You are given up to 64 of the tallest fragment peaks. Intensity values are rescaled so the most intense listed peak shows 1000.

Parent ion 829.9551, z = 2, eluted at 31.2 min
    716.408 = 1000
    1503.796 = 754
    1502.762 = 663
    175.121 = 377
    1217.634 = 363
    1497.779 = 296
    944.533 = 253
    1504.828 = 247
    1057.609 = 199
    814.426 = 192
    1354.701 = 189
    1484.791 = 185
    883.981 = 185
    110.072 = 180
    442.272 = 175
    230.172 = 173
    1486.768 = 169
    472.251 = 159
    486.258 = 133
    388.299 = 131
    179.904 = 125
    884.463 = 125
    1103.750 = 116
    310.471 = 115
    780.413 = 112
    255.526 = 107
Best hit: [TMTpro]-HC[Carbamidomethyl]ILDVSANAVR
Confidence: fairly confident
Alternative assignments: -
PTMs: a TMTpro tag on the N-terminus and carbamidomethylation on C2 | Molecular formula: C64[13C]7H120N20[15N]2O21S | Calculated mass: 1657.8895 Da | Error: +3.7 ppm | Share of listed intensity explained: 41% | Bond coverage: 5 of 11 | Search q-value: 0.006 | Residues the ladder does not order: L4-D5, V6-V11
Ions assigned: 716.408 y7; 175.121 y1; 1217.634 y11; 944.533 y9; 1057.609 y10; 1484.791 b11; 110.072 immonium H; 442.272 b1

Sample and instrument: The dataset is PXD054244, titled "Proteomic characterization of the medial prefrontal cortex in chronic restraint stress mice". The sample was taken from Mus musculus. Sample details: material: medial prefrontal cortex. Enzyme used for proteolysis: trypsin. What were the spectra measured on? Orbitrap Fusion Lumos.